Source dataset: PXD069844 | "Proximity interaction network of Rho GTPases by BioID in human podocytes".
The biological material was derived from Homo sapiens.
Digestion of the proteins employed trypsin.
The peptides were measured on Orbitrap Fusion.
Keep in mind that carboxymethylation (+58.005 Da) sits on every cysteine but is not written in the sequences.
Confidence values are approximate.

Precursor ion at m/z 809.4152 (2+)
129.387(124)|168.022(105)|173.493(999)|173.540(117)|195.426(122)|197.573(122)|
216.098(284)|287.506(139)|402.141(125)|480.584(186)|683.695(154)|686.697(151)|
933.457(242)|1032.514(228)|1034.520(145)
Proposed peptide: TNLSAVVAAQSNWEK
Reliability: 60%
Ions assigned: b2 at 216.098; y8 at 933.457; y9 at 1032.514